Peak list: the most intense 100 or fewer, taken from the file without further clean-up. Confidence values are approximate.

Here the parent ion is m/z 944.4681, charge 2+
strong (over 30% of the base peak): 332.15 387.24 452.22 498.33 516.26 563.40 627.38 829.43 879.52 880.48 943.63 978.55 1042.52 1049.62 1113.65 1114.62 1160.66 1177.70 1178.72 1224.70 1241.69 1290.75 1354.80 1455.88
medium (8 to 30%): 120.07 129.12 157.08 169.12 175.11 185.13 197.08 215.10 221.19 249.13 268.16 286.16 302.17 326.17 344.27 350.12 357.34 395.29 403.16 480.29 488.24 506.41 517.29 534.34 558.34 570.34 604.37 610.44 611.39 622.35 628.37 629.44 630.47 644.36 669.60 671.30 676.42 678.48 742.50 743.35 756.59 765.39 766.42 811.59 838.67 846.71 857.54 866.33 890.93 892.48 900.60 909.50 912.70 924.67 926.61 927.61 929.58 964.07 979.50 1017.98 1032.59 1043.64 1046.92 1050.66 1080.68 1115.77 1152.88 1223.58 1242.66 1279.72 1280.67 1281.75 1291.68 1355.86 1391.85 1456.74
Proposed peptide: LATFTIQAVNSDGTFM[Oxidation]R
Confidence: almost certain, 99%
Modifications: oxidation on M16
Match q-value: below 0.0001
Protein: Filamin/ABP280 repeat-containing protein (TGME49_285990, S8GR55)
Location: 500-516
Observed mass: 1886.922 Da
Matched peaks: Imm-F 120.07; y1 175.11; b2 185.13; b3 286.16; a5 506.41; b5 534.34; y4 570.34; y5 627.38; y5 13C 628.37; y6 742.50; y7 829.43; b8 846.71; b9-H2O 927.61; y9 1042.52; y9 13C 1043.64; y10 1113.65; y10 13C 1114.62; y11-NH3 1224.70; y11 1241.69; y11 13C 1242.66; y12 1354.80; y12 13C 1355.86; a14 1391.85; y13 1455.88; y13 13C 1456.74

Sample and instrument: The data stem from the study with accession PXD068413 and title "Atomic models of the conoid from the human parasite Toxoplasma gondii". Origin (species): Toxoplasma gondii. Proteins were digested with trypsin. The instrument in this experiment was Orbitrap Eclipse. Low-resolution MS/MS; allow 0.5 m/z on fragment masses.